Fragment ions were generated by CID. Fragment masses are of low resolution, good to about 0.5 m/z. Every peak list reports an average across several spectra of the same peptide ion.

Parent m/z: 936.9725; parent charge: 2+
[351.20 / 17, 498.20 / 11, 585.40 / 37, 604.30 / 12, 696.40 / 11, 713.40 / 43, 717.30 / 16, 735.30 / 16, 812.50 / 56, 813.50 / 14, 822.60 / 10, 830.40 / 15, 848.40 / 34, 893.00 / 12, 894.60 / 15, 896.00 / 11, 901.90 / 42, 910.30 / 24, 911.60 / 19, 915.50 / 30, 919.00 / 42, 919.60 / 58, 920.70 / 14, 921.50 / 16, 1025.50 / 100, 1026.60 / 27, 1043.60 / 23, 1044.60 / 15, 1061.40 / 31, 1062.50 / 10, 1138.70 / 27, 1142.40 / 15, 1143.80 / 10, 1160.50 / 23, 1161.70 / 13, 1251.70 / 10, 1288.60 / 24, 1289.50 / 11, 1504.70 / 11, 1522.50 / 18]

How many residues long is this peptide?
The peptide is 16 residues long.

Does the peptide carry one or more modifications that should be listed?
No, none.

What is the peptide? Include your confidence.
EVYDDLINVVQSFGFK
How sure: 99%
Other contenders: none in contention

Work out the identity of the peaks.
ion	m/z
y3 +GFK	351.20
y4 +F	498.20
y5 +S	585.40
y6 +Q	713.40
y7 +V	812.50
y8 +V	911.60
y9 +N	1025.50
y10 +I	1138.70
y11 +L	1251.70
b6	735.30
b7 +I	848.40
b9 +NV	1061.40
b10 +V	1160.50
b11 +Q	1288.60
b13 +SF	1522.50
y6-NH3	696.40
b5-H2O	604.30
b6-H2O	717.30
b7-H2O	830.40
b9-H2O	1043.60
b13-H2O	1504.70
y7 iso1	813.50
y9 iso1	1026.60
b9-H2O iso1	1044.60
b9 iso1	1062.50
b10 iso1	1161.70
b11 iso1	1289.50

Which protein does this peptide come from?
Pumilio domain-containing protein P35G2.14 (SPBP35G2.14, Q9P789), residues 696 to 711.

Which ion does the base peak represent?
The ion y9 gives the peak at m/z 1025.50; it corresponds to the last 9 residues (NVVQSFGFK), charge 1+.